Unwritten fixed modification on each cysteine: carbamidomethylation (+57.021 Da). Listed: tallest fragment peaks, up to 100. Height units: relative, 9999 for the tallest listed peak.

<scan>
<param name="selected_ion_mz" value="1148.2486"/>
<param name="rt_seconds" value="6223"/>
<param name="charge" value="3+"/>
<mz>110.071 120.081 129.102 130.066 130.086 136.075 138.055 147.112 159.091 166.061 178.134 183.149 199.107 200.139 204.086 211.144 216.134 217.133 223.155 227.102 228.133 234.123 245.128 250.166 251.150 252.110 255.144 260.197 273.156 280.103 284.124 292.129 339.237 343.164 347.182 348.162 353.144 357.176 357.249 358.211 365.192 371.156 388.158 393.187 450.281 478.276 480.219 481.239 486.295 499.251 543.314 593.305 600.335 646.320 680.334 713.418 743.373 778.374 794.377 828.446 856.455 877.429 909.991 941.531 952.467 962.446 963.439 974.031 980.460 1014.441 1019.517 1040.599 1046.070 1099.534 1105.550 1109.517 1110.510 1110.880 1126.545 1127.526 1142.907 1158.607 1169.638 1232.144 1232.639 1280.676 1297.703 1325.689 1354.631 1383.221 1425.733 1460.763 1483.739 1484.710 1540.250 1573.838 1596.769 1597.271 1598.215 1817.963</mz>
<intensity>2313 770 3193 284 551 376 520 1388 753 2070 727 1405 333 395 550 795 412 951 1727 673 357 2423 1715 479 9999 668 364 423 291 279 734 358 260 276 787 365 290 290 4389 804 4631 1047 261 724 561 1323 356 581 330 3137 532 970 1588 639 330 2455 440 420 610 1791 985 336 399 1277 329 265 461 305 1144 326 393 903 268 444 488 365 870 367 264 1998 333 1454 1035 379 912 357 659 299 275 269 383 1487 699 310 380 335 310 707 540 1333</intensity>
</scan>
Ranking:
- LHNLN[Deamidated]SNWFPEGSKPFIYQEVIDLGGEPIK 99%
Chemical formula: C160H236N38O47 | Explained intensity: 80% | Backbone bonds with an ion: 23 of 29 | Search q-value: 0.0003 | Observed mass: 3441.724 Da
Labelled peaks: immonium H (110.071); immonium F (120.081); y1-H2O (129.102); y1-NH3 (130.086); immonium Y (136.075); y1 (147.112); immonium W (159.091); int. PI-CO (183.149); int. PE-CO (199.107); int. NL-CO (200.139); int. PI (211.144); int. SK (216.134); int. FP-CO (217.133); a2 (223.155); int. PE (227.102); int. NL (228.133); int. FP (245.128); b2 (251.150); int. HN (252.110); int. GSK-H2O (255.144); y2 (260.197); int. GSK (273.156); int. PEG (284.124); int. YQ (292.129); y3-H2O (339.237); int. NLN[Deamidated] (343.164); b3-H2O (347.182); b3-NH3 (348.162); int. QEV (357.176); y3 (357.249); int. PFI (358.211); b3 (365.192); int. PEGS (371.156); int. SNW (388.158); a4 (450.281); b4 (478.276); int. HNLN[Deamidated] (480.219); y4 (486.295); int. PEGSK (499.251); y5 (543.314); b5 (593.305); y6 (600.335); b6 (680.334); y7 (713.418); int. PFIYQE (778.374); b7 (794.377); y8 (828.446); y9 (941.531); a8 (952.467); b8-H2O (962.446); b8-NH3 (963.439); b8 (980.460); y10 (1040.599); a9 (1099.534); b9-H2O (1109.517); b9-NH3 (1110.510); b9 (1127.526); y21++ (1158.607); y11 (1169.638); y22++ (1232.144); y22++ 13C (1232.639); y12-NH3 (1280.676); y12 (1297.703); y25++ (1425.733); y13 (1460.763); y14 (1573.838); y16 (1817.963)

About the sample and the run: The study's record names Mycobacterium tuberculosis and Homo sapiens. Recorded for this sample: extract: FASP tryptic digest. Proteolytic enzyme: trypsin. MS instrument: Q Exactive | fragmentation: HCD.